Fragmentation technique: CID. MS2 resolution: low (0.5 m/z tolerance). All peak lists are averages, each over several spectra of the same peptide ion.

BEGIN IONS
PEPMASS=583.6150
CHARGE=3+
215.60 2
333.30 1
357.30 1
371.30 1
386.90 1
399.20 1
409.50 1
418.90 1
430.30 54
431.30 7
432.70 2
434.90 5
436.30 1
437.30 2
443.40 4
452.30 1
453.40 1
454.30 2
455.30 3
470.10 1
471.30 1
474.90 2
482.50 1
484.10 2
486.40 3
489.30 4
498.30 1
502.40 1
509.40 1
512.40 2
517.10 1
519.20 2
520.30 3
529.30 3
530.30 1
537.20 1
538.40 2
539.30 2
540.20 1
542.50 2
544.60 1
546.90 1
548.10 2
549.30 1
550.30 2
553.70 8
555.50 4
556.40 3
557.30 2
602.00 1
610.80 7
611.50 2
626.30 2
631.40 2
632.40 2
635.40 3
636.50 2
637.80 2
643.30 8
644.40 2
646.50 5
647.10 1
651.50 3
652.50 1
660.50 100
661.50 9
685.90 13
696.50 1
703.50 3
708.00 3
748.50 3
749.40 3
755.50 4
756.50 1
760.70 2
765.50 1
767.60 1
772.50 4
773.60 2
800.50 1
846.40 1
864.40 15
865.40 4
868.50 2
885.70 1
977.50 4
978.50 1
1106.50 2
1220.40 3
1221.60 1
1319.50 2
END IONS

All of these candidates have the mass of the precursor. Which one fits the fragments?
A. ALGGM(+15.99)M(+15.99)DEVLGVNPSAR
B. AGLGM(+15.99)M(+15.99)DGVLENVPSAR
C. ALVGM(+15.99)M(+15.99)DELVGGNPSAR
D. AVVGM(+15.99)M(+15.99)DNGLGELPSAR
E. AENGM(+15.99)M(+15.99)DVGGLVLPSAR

AGLGM(+15.99)M(+15.99)DGVLENVPSAR, labeled B. Matched b and y ions per candidate: 9 for A, 17 for B, 8 for C, 4 for D and 8 for E.

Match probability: 0.99
Peak assignments:
ion	m/z
b13²⁺	660.50
y4	430.30
b9	864.40
y6	643.30
b11²⁺	553.70
y4 iso1	431.30
b12²⁺	610.80
b10²⁺	489.30
b10	977.50
y8²⁺	443.40
y7	772.50
y7-NH3	755.50
b9 iso1	865.40
y5	529.30
b13-H2O²⁺	651.50
y6 iso1	644.40
b9²⁺	432.70
y7 iso1	773.60
b10 iso1	978.50
y7-NH3 iso1	756.50
y5 iso1	530.30